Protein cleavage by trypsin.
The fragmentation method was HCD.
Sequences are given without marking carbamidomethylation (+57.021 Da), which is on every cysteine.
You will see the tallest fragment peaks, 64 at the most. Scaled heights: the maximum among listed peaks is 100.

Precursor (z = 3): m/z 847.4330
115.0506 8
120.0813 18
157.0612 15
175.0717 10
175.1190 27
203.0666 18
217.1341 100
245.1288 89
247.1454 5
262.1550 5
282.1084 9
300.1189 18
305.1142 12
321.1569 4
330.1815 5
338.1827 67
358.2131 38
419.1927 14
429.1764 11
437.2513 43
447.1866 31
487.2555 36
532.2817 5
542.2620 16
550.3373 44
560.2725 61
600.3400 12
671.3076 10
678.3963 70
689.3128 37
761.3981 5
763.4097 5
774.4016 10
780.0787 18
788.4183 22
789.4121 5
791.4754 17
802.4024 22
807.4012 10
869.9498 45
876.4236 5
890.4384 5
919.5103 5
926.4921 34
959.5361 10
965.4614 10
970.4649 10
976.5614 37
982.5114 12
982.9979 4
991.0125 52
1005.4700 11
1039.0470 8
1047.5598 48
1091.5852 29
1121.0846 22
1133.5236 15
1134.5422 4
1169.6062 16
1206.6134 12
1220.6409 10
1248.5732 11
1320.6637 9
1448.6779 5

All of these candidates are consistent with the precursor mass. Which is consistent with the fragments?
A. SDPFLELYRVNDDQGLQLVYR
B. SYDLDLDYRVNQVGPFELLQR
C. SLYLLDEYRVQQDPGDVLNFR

SDPFLELYRVNDDQGLQLVYR, listed as A.

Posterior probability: 0.99
Peak annotations: internal PF-CO 217.1341, internal PF 245.1288, y(5) 678.3963, y(2) 338.1827, b(5) 560.2725, y(16)^2 991.0125, y(17)^2 1047.5598, y(14)^2 869.9498, y(4) 550.3373, y(3) 437.2513, internal PFL 358.2131, b(6) 689.3128, y(8) 976.5614, internal PFLE 487.2555, y(15)^2 926.4921, b(4) 447.1866, y(9) 1091.5852, y(1) 175.1190, y(18)^2 1121.0846, b(7) 802.4024, y(13)^2 788.4183, immonium F 120.0813, y(19)^3 780.0787, b(2) 203.0666, b(3) 300.1189, y(6) 791.4754, b(5)-H2O 542.2620, y(19)^2 1169.6062, a(4) 419.1927, y(16)-NH3^2 982.5114, internal PFLEL 600.3400, y(10) 1206.6134, b(4)-H2O 429.1764, b(8) 965.4614, a(2) 175.0717, b(6)-H2O 671.3076, a(7) 774.4016, b(10) 1220.6409, y(8)-NH3 959.5361, y(11) 1320.6637, b(3)-H2O 282.1084, y(17)-NH3^2 1039.0470, a(5) 532.2817, y(2)-NH3 321.1569